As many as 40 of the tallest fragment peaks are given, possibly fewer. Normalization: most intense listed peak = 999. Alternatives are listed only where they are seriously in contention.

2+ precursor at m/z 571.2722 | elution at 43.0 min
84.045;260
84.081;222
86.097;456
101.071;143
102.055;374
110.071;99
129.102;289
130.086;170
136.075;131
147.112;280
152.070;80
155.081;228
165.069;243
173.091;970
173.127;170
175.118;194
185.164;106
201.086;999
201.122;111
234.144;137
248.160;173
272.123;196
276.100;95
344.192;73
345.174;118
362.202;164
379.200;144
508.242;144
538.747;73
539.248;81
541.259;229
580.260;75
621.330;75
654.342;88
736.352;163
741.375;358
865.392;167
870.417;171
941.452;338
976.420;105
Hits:
#1 EAASEKYSEK [moderate]
Precursor neutral mass: 1140.530 Da
Fragment ions:
201.086	b2
173.091	a2
102.055	a1
941.452	y8
129.102	y1-18
147.112	y1
84.045	imm E-18
84.081	imm K-17
272.123	b3
870.417	y7
130.086	y1-17
508.242	y4-18
136.075	imm Y
345.174	y3-18
654.342	y5

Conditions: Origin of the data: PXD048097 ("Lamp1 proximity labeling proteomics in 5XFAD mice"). Organism(s): Mus musculus. The sample: treatment: proximity labeling with Lamp1 bait. The enzyme used for digestion was trypsin. Acquisition details: instrument Q Exactive, fragmentation HCD.